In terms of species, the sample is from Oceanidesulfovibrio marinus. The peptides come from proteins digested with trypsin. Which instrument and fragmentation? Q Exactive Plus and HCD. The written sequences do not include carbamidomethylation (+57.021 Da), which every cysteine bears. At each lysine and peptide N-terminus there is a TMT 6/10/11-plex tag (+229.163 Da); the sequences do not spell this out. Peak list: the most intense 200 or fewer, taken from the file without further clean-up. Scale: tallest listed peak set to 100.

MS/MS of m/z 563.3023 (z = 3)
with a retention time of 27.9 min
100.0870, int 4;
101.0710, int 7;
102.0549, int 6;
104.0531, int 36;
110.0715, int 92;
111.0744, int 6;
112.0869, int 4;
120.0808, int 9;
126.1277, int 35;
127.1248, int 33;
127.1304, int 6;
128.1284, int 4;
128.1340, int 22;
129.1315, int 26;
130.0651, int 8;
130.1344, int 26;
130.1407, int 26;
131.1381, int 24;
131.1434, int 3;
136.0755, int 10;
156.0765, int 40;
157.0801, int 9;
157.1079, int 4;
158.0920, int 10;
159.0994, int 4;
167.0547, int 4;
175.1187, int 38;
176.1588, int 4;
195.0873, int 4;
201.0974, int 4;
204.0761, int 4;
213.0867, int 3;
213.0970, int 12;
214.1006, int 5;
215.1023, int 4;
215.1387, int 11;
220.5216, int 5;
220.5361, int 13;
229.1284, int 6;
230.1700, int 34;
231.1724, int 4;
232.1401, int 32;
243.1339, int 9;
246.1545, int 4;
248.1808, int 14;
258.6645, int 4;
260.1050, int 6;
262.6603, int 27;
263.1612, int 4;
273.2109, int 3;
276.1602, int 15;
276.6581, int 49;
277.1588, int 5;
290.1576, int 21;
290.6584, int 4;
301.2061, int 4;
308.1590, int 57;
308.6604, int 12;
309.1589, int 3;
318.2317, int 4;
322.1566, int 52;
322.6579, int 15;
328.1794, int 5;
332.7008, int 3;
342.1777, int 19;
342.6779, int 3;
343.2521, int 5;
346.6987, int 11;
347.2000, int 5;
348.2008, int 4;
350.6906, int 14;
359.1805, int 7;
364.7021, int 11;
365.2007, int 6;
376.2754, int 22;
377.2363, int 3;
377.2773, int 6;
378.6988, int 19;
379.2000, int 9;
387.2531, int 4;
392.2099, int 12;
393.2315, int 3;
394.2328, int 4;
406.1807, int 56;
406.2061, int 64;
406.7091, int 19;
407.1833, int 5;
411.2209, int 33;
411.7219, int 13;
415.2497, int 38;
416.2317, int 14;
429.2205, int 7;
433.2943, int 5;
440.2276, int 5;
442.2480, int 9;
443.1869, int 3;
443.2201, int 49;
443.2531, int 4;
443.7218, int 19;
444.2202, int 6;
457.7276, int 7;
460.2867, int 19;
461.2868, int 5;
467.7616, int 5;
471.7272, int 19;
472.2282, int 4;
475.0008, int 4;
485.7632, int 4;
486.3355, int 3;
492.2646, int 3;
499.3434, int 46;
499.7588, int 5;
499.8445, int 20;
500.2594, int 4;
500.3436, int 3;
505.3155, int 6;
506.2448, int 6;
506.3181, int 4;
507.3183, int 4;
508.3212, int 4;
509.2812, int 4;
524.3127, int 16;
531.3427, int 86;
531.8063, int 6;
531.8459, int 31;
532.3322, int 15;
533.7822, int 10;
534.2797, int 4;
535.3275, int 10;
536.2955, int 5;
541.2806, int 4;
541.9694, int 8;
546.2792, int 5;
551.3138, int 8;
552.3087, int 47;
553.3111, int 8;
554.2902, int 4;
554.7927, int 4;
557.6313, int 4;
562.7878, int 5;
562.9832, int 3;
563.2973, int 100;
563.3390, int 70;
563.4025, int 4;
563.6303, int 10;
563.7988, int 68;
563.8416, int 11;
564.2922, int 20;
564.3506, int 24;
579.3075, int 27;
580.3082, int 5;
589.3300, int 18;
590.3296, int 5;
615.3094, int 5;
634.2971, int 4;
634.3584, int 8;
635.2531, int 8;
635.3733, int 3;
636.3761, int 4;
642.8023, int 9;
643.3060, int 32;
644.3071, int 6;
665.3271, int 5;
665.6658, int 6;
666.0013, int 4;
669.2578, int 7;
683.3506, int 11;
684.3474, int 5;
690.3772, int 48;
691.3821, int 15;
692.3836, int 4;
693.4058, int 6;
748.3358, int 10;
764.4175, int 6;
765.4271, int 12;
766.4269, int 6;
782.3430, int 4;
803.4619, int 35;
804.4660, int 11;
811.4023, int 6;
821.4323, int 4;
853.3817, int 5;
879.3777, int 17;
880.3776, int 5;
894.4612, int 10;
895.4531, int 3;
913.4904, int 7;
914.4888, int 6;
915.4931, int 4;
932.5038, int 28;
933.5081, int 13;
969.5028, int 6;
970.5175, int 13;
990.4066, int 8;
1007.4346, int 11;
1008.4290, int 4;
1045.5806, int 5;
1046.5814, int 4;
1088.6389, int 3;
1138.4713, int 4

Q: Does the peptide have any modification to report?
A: Yes, the peptide is modified: oxidation on M1.

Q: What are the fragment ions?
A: 175.1187 y1 +R, 246.1545 y2 +A, 460.2867 y4 +TL, 589.3300 y5 +E, 690.3772 y6 +T, 803.4619 y7 +I, 932.5038 y8 +E, 1045.5806 y9 +L, 506.2448 b2 +M(ox)E, 643.3060 b3 +H, 322.1566 b3++, 378.6988 b4++ +L, 443.2201 b5++ +E, 499.7588 b6++ +I, 665.3271 b9++ +TET, 157.1079 y1-H2O, 158.0920 y1-NH3, 229.1284 y2-NH3, 393.2315 y7-H2O++, 442.2480 b2-CH4SO, 579.3075 b3-CH4SO, 821.4323 b5-CH4SO, 541.2806 b7-H2O++, 615.3094 a3, 541.9694 parent-CH4SO+++, 563.2973 parent+++, 102.0549 E immonium, 104.0531 M immonium, 110.0715 H immonium, 112.0869 R-NH3 immonium, 230.1700 intact tag, 126.1277 reporter ion, 127.1248 reporter ion, 127.1304 reporter ion, 128.1284 reporter ion, 128.1340 reporter ion, 129.1315 reporter ion, 130.1344 reporter ion, 130.1407 reporter ion, 131.1381 reporter ion, 131.1434 reporter ion, 111.0744 H immonium 13C, 231.1724 intact tag 13C, 322.6579 b3++ 13C, 379.2000 b4++ 13C, 443.2531 b2-CH4SO 13C, 443.7218 b5++ 13C, 444.2202 b5++ 13C2, 461.2868 y4 13C, 500.2594 b6++ 13C, 563.6303 parent+++ 13C, 580.3082 b3-CH4SO 13C, 590.3296 y5 13C, 644.3071 b3 13C, 691.3821 y6 13C, 692.3836 y6 13C2, 804.4660 y7 13C, 933.5081 y8 13C, 1046.5814 y9 13C

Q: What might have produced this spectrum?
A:
1. M(ox)EHLEITETLAR	almost certain

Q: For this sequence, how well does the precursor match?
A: Compared with the calculated m/z (563.3011), the error amounts to +2.2 ppm.

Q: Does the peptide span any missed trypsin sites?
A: Count: 0.